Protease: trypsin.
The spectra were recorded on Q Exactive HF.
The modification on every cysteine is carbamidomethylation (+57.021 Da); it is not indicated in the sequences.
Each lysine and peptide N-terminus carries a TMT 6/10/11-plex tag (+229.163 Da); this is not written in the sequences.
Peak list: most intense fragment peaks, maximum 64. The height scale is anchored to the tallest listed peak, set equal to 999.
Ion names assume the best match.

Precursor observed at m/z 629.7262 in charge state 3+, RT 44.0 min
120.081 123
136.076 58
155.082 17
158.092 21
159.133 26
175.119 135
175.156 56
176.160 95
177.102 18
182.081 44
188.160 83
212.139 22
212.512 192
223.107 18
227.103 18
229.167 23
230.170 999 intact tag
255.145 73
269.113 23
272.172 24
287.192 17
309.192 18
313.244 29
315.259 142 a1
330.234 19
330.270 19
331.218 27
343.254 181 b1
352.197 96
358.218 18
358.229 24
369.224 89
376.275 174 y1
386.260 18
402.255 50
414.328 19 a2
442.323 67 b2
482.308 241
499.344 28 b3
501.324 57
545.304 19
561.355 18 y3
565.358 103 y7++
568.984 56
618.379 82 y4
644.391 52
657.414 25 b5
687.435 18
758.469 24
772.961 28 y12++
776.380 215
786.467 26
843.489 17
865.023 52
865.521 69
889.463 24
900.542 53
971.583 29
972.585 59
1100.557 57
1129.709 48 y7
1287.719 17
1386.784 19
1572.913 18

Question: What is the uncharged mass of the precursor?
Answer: The neutral mass is 1886.157 Da, from (m/z − 1.00728) × 3.

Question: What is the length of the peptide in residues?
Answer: Number of residues: 13.

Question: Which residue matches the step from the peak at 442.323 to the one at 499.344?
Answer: The peaks are 57.021 apart, matching glycine (G) with residue mass 57.021.

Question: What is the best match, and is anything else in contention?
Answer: LVGGTTPGKGGQK
Chance of being right: 0.99

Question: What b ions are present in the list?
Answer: b1, b2, b3 and b5.

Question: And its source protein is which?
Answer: Succinate--CoA ligase [ADP/GDP-forming] subunit alpha, mitochondrial (Suclg1, Q9WUM5), residues 82 to 94.

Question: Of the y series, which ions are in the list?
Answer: y1, y3, y4, y7 and y12.